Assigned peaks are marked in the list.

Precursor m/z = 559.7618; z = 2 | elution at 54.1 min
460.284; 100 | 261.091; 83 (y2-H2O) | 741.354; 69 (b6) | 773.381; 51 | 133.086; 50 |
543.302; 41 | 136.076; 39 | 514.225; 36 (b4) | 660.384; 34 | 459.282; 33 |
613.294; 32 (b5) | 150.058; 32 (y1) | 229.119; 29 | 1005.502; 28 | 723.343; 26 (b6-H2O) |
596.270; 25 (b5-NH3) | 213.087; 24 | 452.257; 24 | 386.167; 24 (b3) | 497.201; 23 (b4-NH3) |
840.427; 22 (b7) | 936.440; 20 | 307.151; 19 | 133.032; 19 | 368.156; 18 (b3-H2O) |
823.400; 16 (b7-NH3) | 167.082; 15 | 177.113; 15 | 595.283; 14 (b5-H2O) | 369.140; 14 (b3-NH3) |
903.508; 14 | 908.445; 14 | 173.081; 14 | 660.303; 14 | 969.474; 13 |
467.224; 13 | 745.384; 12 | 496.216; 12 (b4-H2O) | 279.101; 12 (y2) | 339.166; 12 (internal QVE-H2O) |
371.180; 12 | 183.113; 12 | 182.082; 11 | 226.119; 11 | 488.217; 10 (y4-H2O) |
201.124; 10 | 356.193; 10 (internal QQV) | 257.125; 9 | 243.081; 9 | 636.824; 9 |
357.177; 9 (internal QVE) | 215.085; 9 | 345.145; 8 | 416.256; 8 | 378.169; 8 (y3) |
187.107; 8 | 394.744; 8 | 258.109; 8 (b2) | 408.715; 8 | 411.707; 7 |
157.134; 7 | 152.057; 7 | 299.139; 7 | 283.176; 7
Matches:
1. QEQQVQVEM, 99%
Modifications: none | Formula: C45H75N13O18S | Error: +1.5 ppm | From protein: Desmin (DES, P17661) | Observed mass: 1117.509 Da | Residues whose order the peaks leave open: Q1-E2

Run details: Origin (species): Homo sapiens. The sample: material: primary tumor tissue (rectum); clinical group: rectum adenocarcinoma; extract: HLA class I peptides (W6/32 immunoprecipitation). Keep in mind that nobody digested this sample with a protease before measuring it. Acquired on Orbitrap Ascend.